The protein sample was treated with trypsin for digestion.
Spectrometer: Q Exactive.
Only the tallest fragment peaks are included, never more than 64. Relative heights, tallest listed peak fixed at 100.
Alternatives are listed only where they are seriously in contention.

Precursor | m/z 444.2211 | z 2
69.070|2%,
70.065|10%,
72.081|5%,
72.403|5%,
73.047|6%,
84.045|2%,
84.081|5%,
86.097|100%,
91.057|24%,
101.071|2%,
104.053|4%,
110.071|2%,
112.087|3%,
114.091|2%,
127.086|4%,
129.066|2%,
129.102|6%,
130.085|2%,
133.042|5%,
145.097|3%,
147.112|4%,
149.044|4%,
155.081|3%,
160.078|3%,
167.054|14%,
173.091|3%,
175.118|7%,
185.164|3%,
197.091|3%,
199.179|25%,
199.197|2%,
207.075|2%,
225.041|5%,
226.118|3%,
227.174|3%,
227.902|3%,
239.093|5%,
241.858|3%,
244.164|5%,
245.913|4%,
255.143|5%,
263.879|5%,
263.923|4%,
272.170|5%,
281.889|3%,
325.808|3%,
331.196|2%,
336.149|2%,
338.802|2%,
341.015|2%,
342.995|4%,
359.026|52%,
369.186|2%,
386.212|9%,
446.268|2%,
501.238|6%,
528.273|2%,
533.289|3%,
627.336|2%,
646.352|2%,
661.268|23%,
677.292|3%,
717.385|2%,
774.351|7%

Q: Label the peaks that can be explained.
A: 175.118 is y1, 272.170 is y2, 386.212 is y3, 774.351 is y7, 255.143 is y2-NH3, 369.186 is y3-NH3, 70.065 is P immonium, 84.045 is E-H2O immonium, 86.097 is L/I immonium, 104.053 is M immonium, 112.087 is R-NH3 immonium

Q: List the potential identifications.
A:
1. LEAMGNPR: 0.90

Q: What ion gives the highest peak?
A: The signal at m/z 86.097 corresponds to L/I immonium, namely the immonium ion of leucine or isoleucine.